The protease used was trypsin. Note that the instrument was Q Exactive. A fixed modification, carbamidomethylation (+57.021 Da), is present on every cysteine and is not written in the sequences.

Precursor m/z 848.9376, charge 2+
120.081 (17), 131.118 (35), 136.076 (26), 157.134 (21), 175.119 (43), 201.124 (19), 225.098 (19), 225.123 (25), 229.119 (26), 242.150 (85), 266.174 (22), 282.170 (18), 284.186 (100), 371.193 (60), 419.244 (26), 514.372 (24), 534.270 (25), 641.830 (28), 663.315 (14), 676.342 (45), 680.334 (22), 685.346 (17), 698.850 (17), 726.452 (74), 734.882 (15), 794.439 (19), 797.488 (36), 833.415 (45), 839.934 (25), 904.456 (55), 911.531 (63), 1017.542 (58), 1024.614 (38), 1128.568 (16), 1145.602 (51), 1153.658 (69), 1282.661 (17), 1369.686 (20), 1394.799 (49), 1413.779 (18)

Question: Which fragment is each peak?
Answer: y1 (175.119), y3 (419.244), y4 (534.270), y5 (663.315), y7 (833.415), y8 (904.456), y9 (1017.542), y10 (1145.602), y11 (1282.661), y11^2 (641.830), y12 (1369.686), y12^2 (685.346), y13^2 (734.882), b2 (229.119), b6 (680.334), y10-NH3 (1128.568), y12-H2O^2 (676.342), a2 (201.124), p-H2O^2 (839.934), internal-SH (225.098), internal-QL (242.150), internal-AGIE (371.193)

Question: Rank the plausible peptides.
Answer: EVVSHQLAGIEDLMR
Certainty: 99%